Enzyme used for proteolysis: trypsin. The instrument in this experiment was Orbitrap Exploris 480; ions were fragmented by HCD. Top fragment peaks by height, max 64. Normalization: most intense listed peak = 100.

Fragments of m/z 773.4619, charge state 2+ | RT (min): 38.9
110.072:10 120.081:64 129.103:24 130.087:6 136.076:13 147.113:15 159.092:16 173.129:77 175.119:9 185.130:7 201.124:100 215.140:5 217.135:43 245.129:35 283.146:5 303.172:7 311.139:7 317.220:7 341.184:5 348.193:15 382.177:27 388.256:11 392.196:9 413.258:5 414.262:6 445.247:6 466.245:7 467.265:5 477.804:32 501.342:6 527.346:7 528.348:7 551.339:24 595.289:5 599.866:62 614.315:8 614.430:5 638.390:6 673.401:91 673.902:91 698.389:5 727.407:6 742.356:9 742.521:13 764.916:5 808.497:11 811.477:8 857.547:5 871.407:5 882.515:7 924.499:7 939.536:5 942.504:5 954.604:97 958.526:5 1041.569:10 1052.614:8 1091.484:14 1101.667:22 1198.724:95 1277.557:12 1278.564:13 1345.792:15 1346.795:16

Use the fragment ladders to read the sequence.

Neutral precursor mass: 1544.909 Da, from m/z 773.4619 at charge 2+.

The y series is read from the C-terminus and starts from water plus a proton (19.018):
y1 147.113: +128.095 = K
y3 317.220: +170.107 = a gap (could be A + V, or G + L/I, in either order)
y4 388.256: +71.036 = A
y5 501.342: +113.086 = L/I
y6 614.430: +113.088 = L/I
y7 742.521: +128.091 = K
y8 857.547: +115.026 = D
y9 954.604: +97.057 = P
y10 1101.667: +147.063 = F
y11 1198.724: +97.057 = P
y12 1345.792: +147.068 = F
What is left from the last y ion to MH+: 200.12 = a gap (could be L/I + S, or T + V, in either order)

b ladder, read from the N-terminal end, beginning with a proton (1.007):
b2 201.124: +200.117 = a gap (could be L/I + S, or T + V, in either order)
b3 348.193: +147.069 = F
b4 445.247: +97.054 = P

Combined: {200.117}FPFPDKLLA{170.107}K. These steps give only the mass of each gap. Any L could be I.

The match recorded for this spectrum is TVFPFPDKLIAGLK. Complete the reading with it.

TV weighs 200.116, for the gap of 200.117.
GL weighs 170.106, for the gap of 170.107.
The peptide's calculated mass is 1544.897 Da.

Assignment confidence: firm
Fragment assignments: 201.12 -> b2+; 954.60 -> y9+; 1198.72 -> y11+; 673.90 -> y12++ M+1; 673.40 -> y12++; 173.13 -> a2+; 120.08 -> F immonium; 599.87 -> y11++; 217.14 -> int. FP-CO; 245.13 -> int. FP; 477.80 -> y9++; 551.34 -> y10++; 129.10 -> y1-H2O+; 1101.67 -> y10+; 1346.80 -> y12+ M+1; 147.11 -> y1+; 348.19 -> b3+; 1345.79 -> y12+; 742.52 -> y7+; 388.26 -> y4+; 392.20 -> int. FPF; 317.22 -> y3+; 185.13 -> int. IA; 501.34 -> y5+; 130.09 -> y1-NH3+; 445.25 -> b4+; 638.39 -> int. PDKLIA; 857.55 -> y8+; 614.43 -> y6+; 698.39 -> int. PFPDKL; 341.18 -> int. PDK
Likely also present: TRDQLLNTVWGYEFEGYAR (3+, m/z 773.38): 175.12 -> y1+; 466.25 -> y4+; 595.29 -> y5+; 742.36 -> y6+; 942.50 -> b8+; 1041.57 -> b9+; 1091.48 -> y9+; 1277.56 -> y10+